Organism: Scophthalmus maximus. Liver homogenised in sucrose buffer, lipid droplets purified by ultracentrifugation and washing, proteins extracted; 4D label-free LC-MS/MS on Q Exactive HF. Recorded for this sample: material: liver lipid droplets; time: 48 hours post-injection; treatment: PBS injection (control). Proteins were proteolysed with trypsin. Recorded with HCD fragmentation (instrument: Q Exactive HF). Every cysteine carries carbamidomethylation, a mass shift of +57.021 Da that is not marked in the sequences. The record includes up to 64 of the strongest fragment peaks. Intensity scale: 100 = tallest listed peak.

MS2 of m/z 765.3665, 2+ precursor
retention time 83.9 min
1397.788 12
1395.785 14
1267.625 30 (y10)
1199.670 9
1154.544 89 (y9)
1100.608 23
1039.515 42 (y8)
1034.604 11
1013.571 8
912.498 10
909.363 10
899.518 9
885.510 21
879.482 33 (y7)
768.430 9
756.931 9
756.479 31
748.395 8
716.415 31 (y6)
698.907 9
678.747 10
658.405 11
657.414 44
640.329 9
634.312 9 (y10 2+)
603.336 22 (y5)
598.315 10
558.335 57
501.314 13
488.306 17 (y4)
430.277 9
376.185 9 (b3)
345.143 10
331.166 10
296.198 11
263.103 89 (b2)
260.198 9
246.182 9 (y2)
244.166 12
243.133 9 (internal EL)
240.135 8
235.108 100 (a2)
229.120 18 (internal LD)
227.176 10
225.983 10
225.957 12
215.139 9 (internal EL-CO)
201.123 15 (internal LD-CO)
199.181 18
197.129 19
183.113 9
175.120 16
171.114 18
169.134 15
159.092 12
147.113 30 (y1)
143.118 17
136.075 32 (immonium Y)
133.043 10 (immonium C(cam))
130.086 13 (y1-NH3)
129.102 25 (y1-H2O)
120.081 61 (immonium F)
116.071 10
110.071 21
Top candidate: DFLDCYLDELVK
Confidence in the match: 0.99
Backbone bonds with an ion: 9 of 11 | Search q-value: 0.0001
Probable co-eluting peptide: AVSALSSLGLPVVSQEVVGALAAR, charge 3, m/z 765.44; its peaks: 171.114 = b2, 175.120 = y1, 430.277 = y4, 501.314 = y5, 558.335 = y6, 885.510 = y9, 899.518 = b10, 1013.571 = y10, 1100.608 = y11, 1199.670 = y12